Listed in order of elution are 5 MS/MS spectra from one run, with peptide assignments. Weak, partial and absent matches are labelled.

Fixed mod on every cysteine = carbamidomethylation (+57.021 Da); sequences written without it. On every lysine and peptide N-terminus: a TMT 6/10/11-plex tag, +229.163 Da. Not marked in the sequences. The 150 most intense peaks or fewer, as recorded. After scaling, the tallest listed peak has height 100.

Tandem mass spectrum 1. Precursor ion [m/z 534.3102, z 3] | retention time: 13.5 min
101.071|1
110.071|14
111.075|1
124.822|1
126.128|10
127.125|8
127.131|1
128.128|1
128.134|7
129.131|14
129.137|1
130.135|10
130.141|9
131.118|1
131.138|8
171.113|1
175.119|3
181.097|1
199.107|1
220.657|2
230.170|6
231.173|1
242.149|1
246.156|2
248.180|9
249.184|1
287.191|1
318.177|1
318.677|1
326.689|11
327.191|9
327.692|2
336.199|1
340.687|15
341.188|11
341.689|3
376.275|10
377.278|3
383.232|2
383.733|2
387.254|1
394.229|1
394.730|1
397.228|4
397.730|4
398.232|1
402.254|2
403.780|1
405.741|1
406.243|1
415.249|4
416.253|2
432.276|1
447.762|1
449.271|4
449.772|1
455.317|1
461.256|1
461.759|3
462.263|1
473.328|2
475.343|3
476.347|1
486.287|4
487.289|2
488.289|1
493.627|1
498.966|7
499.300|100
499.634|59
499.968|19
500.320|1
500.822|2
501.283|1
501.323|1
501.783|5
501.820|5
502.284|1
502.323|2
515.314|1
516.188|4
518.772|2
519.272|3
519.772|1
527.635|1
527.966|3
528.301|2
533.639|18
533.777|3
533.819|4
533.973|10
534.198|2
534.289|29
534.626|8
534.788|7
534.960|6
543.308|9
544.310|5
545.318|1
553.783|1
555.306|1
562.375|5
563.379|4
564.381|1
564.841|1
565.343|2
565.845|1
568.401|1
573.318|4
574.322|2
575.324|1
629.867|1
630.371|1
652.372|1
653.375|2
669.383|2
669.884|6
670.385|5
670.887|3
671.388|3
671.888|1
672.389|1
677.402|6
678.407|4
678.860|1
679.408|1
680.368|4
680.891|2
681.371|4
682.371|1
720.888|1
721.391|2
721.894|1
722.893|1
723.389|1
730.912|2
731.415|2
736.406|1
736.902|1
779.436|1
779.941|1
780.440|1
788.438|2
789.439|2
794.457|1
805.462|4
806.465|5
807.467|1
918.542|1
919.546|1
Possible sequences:
  GQQHLQDSVK isolated at M+3 (firm, 99%)
Precursor neutral mass: 1599.909 Da (M+3 peak)
Order not fixed by the main ion series: none
What each peak is: immonium Q 101.071, immonium H 110.071, immonium H iso1 111.075, tag reporter 126.128, tag reporter 127.125, tag reporter 127.131, tag reporter 128.128, tag reporter 128.134, tag reporter 129.131, tag reporter 129.137, tag reporter 130.135, tag reporter 130.141, tag reporter 131.138, tag ion 230.170, tag ion iso1 231.173, b1 287.191, b4++ 340.687, b4++ iso1 341.188, b4++ iso2 341.689, y1 376.275, y1 iso1 377.278, a2 387.254, y5-H2O++ 394.229, y5-H2O++ iso1 394.730, b5++ 397.228, b5++ iso1 397.730, b5++ iso2 398.232, b2 415.249, b2 iso1 416.253, b6++ 461.256, b6++ iso1 461.759, b6++ iso2 462.263, y2 475.343, y2 iso1 476.347, a3 515.314, b7++ 518.772, b7++ iso1 519.272, b7++ iso2 519.772, precursor-NH3+++ 527.635, precursor-NH3+++ iso1 527.966, precursor-NH3+++ iso2 528.301, b3 543.308, b3 iso1 544.310, b3 iso2 545.318, y3 562.375, y3 iso1 563.379, y3 iso2 564.381, a4 652.372, a4 iso1 653.375, y4 677.402, y4 iso1 678.407, y4 iso2 679.408, b4 680.368, b4 iso1 681.371, b4 iso2 682.371, y5-NH3 788.438, y5-NH3 iso1 789.439, y5 805.462, y5 iso1 806.465, y5 iso2 807.467, y6 918.542, y6 iso1 919.546

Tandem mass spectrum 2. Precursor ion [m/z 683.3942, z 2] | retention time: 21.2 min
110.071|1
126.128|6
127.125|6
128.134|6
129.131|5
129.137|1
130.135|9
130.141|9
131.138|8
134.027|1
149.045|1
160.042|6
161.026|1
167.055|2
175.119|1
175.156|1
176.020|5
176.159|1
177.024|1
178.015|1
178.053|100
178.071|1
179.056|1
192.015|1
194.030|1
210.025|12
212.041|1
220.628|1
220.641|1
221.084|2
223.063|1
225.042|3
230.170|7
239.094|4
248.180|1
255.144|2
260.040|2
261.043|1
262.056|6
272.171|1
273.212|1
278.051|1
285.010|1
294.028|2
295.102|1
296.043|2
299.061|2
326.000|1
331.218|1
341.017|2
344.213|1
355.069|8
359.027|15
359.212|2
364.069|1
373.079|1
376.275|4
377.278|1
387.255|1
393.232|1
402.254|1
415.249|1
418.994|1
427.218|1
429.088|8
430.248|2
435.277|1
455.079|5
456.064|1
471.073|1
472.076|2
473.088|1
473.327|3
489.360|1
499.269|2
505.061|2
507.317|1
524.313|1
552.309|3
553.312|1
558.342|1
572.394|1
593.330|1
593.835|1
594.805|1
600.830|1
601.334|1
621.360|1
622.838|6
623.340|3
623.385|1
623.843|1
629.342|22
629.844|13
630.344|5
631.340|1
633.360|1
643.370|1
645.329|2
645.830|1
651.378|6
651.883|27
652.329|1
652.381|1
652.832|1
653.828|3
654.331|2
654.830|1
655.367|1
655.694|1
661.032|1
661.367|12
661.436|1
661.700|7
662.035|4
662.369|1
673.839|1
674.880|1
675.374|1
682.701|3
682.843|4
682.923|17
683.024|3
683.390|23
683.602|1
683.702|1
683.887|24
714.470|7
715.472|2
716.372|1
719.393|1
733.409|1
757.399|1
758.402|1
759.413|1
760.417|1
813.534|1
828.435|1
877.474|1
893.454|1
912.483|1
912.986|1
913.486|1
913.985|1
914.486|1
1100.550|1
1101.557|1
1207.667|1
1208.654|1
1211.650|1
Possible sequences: no confident match
Precursor neutral mass: 1364.774 Da

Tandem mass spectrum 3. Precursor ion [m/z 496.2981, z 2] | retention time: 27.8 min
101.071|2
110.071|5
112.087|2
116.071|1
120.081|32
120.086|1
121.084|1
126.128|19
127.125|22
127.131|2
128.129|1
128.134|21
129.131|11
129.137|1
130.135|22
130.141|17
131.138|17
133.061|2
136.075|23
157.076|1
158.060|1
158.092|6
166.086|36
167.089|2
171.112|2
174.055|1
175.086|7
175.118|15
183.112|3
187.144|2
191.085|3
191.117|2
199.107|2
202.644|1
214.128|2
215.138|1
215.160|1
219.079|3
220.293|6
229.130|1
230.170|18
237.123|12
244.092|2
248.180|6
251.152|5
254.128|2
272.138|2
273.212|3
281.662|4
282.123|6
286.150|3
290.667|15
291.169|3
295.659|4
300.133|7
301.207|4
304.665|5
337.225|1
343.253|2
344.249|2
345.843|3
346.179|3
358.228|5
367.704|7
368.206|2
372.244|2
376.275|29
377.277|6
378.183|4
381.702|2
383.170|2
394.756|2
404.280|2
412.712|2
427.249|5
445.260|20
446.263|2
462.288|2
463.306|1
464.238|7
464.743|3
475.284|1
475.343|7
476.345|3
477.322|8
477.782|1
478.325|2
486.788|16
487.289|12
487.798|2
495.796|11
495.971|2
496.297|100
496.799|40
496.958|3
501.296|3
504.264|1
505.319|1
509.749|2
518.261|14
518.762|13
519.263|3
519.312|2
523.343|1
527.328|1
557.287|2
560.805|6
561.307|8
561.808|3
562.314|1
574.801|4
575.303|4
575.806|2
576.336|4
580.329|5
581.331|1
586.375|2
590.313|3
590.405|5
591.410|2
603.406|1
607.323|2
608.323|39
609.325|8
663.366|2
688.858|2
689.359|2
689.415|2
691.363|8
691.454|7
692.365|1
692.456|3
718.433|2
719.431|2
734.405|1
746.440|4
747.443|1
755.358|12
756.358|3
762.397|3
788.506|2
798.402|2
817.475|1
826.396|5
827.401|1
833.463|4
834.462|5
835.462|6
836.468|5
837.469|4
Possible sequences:
  AAFGLGAR (good, 85%)
Precursor neutral mass: 990.582 Da
Order not fixed by the main ion series: none
What each peak is: immonium R-NH3 112.087, immonium F 120.081, immonium F iso1 121.084, tag reporter 126.128, tag reporter 127.125, tag reporter 127.131, tag reporter 128.129, tag reporter 128.134, tag reporter 129.131, tag reporter 129.137, tag reporter 130.135, tag reporter 130.141, tag reporter 131.138, y1-NH3 158.092, y1 175.118, y2-NH3 229.130, tag ion 230.170, a1 273.212, y3-NH3 286.150, b1 301.207, a2 344.249, b2 372.244, precursor++ 496.297, precursor++ iso1 496.799, b3-H2O 501.296, b3 519.312, b4 576.336, b5 689.415, b6 746.440, b6 iso1 747.443, b7 817.475

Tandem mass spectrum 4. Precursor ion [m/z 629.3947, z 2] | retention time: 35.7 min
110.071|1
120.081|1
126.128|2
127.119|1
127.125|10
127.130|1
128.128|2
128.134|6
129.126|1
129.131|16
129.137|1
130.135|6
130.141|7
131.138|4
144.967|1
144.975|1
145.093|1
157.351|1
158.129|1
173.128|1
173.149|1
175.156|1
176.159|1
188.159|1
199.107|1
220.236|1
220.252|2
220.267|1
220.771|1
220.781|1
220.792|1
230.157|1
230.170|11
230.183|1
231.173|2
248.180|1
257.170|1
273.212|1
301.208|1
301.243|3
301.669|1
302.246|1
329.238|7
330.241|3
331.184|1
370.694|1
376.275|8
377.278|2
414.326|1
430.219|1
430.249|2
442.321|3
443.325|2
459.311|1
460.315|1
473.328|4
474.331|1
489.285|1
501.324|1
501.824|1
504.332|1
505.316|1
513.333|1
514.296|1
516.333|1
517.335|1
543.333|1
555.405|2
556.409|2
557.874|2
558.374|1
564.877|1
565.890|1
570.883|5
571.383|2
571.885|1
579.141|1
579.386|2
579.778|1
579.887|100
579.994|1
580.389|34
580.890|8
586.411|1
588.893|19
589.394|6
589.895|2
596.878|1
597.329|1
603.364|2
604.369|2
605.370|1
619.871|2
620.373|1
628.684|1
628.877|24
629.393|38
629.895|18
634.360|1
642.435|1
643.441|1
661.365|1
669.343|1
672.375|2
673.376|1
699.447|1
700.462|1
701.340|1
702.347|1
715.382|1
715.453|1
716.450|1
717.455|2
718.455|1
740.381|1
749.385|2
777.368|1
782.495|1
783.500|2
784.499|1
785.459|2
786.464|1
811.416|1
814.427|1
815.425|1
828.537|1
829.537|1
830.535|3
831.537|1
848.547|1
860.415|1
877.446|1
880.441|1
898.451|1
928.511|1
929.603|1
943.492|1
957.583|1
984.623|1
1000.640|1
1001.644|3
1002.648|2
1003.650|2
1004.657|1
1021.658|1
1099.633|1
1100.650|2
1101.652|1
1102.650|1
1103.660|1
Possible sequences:
  AEIELPK (fair, 75%)
Precursor neutral mass: 1256.775 Da
What each peak is: tag reporter 126.128, tag reporter 127.119, tag reporter 127.125, tag reporter 127.130, tag reporter 128.128, tag reporter 128.134, tag reporter 129.126, tag reporter 129.131, tag reporter 129.137, tag reporter 130.135, tag reporter 130.141, tag reporter 131.138, tag ion 230.170, tag ion iso1 231.173, a1 273.212, b1 301.208, y1 376.275, y1 iso1 377.278, b2 430.249, y2 473.328, y2 iso1 474.331, b3 543.333, y3 586.411, precursor++ 629.393, precursor++ iso1 629.895, b4 672.375, b4 iso1 673.376, y4 715.453, b5 785.459, b5 iso1 786.464, y5 828.537, y6 957.583

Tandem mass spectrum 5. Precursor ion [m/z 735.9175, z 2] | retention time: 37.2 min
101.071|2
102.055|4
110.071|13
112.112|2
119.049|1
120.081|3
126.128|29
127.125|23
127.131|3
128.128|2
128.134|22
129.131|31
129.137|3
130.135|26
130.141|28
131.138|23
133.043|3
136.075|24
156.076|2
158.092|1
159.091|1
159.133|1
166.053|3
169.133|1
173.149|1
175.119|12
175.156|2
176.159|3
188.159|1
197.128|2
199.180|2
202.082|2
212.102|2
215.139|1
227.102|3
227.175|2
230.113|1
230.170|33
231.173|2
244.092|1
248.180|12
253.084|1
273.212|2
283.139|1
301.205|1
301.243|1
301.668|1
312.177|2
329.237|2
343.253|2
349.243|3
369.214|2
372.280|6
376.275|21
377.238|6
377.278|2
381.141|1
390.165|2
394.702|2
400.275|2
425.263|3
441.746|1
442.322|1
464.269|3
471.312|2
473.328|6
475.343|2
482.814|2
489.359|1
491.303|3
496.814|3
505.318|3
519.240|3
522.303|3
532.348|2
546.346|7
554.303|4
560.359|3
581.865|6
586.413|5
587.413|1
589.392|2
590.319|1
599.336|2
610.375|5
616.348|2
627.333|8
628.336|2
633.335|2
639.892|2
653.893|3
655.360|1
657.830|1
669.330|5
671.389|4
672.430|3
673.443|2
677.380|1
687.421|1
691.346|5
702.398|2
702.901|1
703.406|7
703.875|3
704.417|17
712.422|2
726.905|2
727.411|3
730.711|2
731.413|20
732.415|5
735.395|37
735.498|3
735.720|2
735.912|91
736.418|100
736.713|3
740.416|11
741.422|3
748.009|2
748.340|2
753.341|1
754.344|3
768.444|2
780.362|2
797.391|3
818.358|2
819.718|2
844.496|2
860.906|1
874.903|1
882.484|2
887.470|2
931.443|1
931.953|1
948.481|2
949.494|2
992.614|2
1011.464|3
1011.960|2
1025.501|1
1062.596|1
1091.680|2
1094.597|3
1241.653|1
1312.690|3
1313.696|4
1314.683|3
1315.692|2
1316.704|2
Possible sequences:
  FSYIPEEK (firm, 98%)
Organism: Oceanidesulfovibrio marinus
Precursor neutral mass: 1469.820 Da
Order not fixed by the main ion series: P5-E6
What each peak is: immonium E 102.055, immonium F 120.081, tag reporter 126.128, tag reporter 127.125, tag reporter 127.131, tag reporter 128.128, tag reporter 128.134, tag reporter 129.131, tag reporter 129.137, tag reporter 130.135, tag reporter 130.141, tag reporter 131.138, immonium Y 136.075, tag ion 230.170, tag ion iso1 231.173, a1 349.243, y1 376.275, b1 377.238, y1 iso1 377.278, b2 464.269, y2 505.318, a3 599.336, y3-H2O 616.348, b3 627.333, b3 iso1 628.336, a4 712.422, precursor-H2O++ 726.905, precursor-H2O++ iso1 727.411, y4 731.413, y4 iso1 732.415, precursor++ 735.912, precursor++ iso1 736.418, b4 740.416, b4 iso1 741.422, y5 844.496, y7 1094.597

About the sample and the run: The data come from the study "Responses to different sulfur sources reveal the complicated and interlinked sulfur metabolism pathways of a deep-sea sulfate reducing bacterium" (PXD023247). Species: Oceanidesulfovibrio marinus. Sample conditions: run type: fraction series; strain: CS1; material: cells. The protease here was trypsin. Fragmentation: HCD; instrument: Q Exactive Plus.